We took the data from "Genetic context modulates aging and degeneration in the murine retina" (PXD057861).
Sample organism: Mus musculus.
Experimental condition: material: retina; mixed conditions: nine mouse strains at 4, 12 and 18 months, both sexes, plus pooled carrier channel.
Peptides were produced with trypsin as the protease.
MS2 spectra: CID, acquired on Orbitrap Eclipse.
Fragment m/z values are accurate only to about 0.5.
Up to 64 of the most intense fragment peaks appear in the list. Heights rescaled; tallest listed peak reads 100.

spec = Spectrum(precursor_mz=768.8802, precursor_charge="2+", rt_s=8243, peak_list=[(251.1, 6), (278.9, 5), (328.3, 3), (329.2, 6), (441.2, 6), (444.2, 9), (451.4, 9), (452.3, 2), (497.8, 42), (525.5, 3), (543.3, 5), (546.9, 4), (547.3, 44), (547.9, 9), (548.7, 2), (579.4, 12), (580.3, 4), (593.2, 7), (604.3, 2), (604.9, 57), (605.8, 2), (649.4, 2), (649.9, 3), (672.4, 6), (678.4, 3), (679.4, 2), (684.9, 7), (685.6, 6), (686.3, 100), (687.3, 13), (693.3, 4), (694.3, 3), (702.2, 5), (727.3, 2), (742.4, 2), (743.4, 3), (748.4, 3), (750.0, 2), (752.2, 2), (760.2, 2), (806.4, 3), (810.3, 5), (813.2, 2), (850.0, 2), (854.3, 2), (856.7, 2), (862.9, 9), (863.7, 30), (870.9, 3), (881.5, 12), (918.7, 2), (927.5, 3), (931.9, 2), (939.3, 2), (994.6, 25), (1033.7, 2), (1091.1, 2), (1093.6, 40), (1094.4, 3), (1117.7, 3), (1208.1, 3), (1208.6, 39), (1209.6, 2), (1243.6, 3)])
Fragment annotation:
y2 +YF: 329.2
y3 +D: 444.2
y4 +V: 543.3
b4: 810.3
b5 +A: 881.5
b6 +L: 994.6
b7 +V: 1093.6
b8 +D: 1208.6
b8 isotope: 1209.6
Candidates, best first:
1. [TMTpro]-NFDEALVDYF - 99%
Elemental formula: C66[13C]7H102N12[15N]2O22 | Mass error: -0.7 ppm | Protein: Heat shock 70 kDa protein 4L (Hspa4l, P48722) | Precursor neutral mass: 1535.746 Da | Order not fixed by the main ion series: N1-E4, Y9-F10